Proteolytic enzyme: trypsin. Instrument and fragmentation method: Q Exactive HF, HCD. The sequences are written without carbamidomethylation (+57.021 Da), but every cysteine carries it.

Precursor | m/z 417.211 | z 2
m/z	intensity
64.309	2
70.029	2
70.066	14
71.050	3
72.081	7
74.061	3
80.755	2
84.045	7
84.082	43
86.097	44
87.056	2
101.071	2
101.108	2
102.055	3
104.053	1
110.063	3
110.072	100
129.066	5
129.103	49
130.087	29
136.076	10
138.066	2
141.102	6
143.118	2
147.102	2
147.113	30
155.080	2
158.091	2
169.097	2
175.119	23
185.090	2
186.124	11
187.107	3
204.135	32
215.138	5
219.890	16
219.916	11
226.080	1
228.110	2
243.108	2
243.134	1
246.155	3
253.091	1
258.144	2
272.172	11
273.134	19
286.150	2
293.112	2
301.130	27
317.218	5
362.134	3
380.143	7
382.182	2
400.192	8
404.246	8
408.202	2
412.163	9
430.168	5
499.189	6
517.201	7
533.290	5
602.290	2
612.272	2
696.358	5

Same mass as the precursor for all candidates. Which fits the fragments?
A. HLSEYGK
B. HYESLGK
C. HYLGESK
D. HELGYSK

B. The b and y ions that match come to 3 for A, 9 for B, 4 for C and 2 for D.

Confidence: 99%
Peak annotations:
84.045	E-H2O immonium
84.082	K-NH3 immonium
86.097	L/I immonium
101.108	K immonium
102.055	E immonium
110.072	H immonium
129.103	y1-H2O
130.087	y1-NH3
136.076	Y immonium
147.113	y1
186.124	y2-H2O
187.107	y2-NH3
204.135	y2
258.144	y5-H2O++
273.134	a2
293.112	int(YE)
301.130	b2
317.218	y3
362.134	int(YES-H2O)
380.143	int(YES)
404.246	y4
408.202	precursor-H2O++
412.163	b3-H2O
430.168	b3
499.189	b4-H2O
517.201	b4
533.290	y5
612.272	b5-H2O
696.358	y6